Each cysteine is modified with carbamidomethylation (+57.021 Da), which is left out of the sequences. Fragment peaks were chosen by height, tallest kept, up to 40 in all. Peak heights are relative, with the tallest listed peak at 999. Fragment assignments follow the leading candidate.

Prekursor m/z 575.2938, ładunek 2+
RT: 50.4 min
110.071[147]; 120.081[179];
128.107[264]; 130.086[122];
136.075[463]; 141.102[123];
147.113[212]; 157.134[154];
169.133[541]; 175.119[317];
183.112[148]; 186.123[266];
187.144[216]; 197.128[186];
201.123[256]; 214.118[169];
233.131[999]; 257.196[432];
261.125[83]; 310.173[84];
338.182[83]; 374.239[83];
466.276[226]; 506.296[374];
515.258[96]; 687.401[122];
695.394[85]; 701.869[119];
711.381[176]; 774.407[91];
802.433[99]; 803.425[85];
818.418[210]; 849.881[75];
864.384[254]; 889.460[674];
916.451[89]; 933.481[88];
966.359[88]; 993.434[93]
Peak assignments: 130.086 is y1-NH3 | 147.113 is y1 | 197.128 is b2-CH4SO | 233.131 is a2 | 261.125 is b2 | 374.239 is y3 | 687.401 is y6 | 802.433 is y7 | 889.460 is y8
Potential peptides:
1. M[Oxidation]ISDAELNIK	99%
Mods: oxidation on M1 | Elemental formula: C48H84N12O18S | Calculated monoisotopic mass: 1148.5747 Da | Error: -1.5 ppm | Matched intensity: 30% | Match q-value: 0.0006

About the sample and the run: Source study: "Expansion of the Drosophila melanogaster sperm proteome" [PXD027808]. The sample derives from Drosophila melanogaster. Proteins were digested with trypsin. Mass spectrometer used: Q Exactive.